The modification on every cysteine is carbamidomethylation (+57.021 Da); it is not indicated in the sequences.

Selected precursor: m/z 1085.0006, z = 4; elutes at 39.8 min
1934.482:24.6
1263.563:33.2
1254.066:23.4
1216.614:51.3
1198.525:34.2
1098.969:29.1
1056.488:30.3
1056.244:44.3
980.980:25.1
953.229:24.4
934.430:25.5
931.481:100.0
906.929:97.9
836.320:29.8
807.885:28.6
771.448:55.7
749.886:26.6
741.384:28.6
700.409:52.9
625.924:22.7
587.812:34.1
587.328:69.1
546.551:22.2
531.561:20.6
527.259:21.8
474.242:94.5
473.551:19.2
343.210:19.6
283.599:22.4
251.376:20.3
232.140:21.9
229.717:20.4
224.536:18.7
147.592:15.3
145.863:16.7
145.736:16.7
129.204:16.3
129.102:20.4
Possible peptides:
#1 KIDIDQYNEDNFKEDEAEQSIPTGPDEGEVCALLNQGR | fairly high
PTMs: only the fixed ones
Molecular formula: C182H282N50O71S
Calculated mass: 4335.9714 Da
Bond coverage: 11 of 37
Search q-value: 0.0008
Neutral mass: 4335.973 Da
Residues whose order the peaks leave open: K1-D15, E16-E18, Q19-I21, P22-T23, G24-E27, G28-V30, N35-Q36, G37-R38
Ions assigned: {"931.481": "y_8", "906.929": "y_17++", "474.242": "y_4", "587.328": "y_5", "771.448": "y_7", "700.409": "y_6", "1216.614": "y_11", "1098.969": "b_18++", "807.885": "y_15++", "934.430": "b_15++", "1254.066": "b_21-H2O++", "232.140": "y_2"}

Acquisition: Protease used: trypsin. The spectra were recorded on Orbitrap Fusion.